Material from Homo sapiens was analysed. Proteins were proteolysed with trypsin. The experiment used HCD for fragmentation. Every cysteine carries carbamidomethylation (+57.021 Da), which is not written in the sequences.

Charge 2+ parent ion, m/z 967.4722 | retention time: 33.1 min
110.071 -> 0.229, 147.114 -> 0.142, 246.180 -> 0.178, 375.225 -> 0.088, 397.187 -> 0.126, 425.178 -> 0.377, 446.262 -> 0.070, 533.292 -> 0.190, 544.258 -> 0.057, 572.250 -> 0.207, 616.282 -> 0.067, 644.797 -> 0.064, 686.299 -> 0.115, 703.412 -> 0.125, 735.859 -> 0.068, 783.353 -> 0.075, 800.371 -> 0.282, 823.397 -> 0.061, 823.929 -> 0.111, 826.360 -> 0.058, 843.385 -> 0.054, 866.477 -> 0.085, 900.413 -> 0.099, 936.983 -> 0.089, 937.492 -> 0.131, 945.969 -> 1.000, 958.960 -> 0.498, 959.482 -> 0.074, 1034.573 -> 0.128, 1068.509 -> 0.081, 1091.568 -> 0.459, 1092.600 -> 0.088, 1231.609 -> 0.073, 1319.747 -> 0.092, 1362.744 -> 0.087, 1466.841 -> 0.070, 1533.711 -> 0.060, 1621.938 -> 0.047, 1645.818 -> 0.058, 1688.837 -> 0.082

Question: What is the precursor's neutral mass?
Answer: First m/z − 1.00728, then × 2: 1932.930 Da.

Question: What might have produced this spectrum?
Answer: (+43.01)-SSAHFNRGPAYGLSAEVK
Reliability: 0.90
Alternative assignments: none in contention

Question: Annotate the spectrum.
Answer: 147.114 (y(1)), 246.180 (y(2)), 375.225 (y(3)), 446.262 (y(4)), 533.292 (y(5)), 703.412 (y(7)), 866.477 (y(8)), 937.492 (y(9)), 1091.568 (y(11)), 1645.818 (y(15)), 843.385 (b(7)), 900.413 (b(8)), 1068.509 (b(10)), 616.282 (b(11)^2), 644.797 (b(12)^2), 826.360 (b(7)-NH3), 735.859 (b(14)-H2O^2), 958.960 (precursor-NH3^2), 110.071 (imm H)

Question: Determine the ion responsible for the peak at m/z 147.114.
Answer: The peak at m/z 147.114 is the ion y(1), which here means the last residue (K), charge 1+.